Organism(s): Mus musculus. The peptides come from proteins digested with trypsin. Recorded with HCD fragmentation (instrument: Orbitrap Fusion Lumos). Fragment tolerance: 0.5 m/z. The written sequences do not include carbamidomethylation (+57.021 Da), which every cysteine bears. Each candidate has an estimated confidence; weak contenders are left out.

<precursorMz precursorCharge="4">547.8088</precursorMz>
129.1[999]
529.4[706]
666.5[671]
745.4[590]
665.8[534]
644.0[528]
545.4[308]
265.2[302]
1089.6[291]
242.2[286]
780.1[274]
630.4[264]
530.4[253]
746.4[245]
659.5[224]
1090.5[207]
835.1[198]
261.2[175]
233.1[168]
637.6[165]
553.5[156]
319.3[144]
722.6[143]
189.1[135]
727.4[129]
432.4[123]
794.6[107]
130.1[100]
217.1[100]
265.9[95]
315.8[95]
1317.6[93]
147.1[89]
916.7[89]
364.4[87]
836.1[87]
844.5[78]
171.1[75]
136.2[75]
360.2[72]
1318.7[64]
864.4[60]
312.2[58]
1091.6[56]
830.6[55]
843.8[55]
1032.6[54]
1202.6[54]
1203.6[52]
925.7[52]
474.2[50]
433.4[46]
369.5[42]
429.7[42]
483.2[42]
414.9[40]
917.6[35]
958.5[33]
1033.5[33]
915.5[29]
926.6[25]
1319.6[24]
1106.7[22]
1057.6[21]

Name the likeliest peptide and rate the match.
LKPYVNYRAPAGIDTPLTAK (prob. 0.99)

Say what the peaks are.
y1-H2O 129.1 | imm(Y) 136.2 | y1 147.1 | b2 242.2 | y5++ 265.2 | y6++ 315.8 | y3 319.3 | y8++ 429.7 | y4 432.4 | y4 13C 433.4 | y5 529.4 | y5 13C 530.4 | b9++ 553.5 | y6 630.4 | b11++ 637.6 | b12++ 665.8 | b13++ 722.6 | y7-H2O 727.4 | y7 745.4 | y7 13C 746.4 | b14++ 780.1 | y15++ 794.6 | b15++ 830.6 | y16-H2O++ 835.1 | y9 915.5 | y17-H2O++ 916.7 | y17++ 925.7 | b10 1202.6

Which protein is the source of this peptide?
Large ribosomal subunit protein mL41 (Mrpl41, Q9CQN7), residues 68 to 87.

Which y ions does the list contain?
y1, y3, y4, y5, y6, y7, y8, y9, y15 and y17.